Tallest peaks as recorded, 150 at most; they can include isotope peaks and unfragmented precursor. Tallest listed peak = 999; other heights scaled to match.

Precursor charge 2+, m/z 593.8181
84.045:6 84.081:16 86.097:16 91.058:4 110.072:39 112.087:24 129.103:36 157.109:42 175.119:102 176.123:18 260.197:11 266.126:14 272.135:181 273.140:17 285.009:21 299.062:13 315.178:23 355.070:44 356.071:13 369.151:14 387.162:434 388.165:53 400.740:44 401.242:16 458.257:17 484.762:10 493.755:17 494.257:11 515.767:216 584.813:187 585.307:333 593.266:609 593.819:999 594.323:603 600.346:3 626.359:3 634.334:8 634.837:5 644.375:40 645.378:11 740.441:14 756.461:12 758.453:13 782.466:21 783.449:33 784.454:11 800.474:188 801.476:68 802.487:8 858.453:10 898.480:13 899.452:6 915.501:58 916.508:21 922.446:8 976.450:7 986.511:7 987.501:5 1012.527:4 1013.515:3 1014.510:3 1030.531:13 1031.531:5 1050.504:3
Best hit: RDDPASRLTR
Certainty: fairly high
Theoretical neutral mass: 1185.6214 Da
Precursor error: +0.2 ppm
Explained intensity: 79%
Bonds covered: 4 of 9
Taxon: Mus musculus
Fragment assignments:
mz,ion
86.097,imm L/I
112.087,imm R-NH3
157.109,y_1-H2O
175.119,y_1
176.123,y_1 isotope
272.135,b_2
273.140,b_2 isotope
315.178,internal-ASR
369.151,b_3-H2O
387.162,b_3
388.165,b_3 isotope
400.740,y_7++
401.242,y_7++ isotope
458.257,y_8++
515.767,y_9++
584.813,p-H2O++
585.307,p-NH3++
593.819,p++
594.323,p++ isotope
626.359,internal-PASRLT
782.466,y_7-H2O
783.449,y_7-NH3
784.454,y_7-NH3 isotope
800.474,y_7
801.476,y_7 isotope
898.480,y_8-NH3
915.501,y_8
916.508,y_8 isotope
1030.531,y_9
1031.531,y_9 isotope

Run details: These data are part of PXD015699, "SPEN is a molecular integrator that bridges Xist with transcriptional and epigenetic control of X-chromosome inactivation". Source organism: Mus musculus. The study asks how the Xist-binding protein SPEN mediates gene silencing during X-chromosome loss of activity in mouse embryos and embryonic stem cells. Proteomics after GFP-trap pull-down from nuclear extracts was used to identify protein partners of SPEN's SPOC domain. The sample: material: nuclear extract; extract: GFP-trap immunoprecipitate. The proteins underwent trypsin digestion. MS/MS on Q Exactive HF-X, fragmentation by HCD.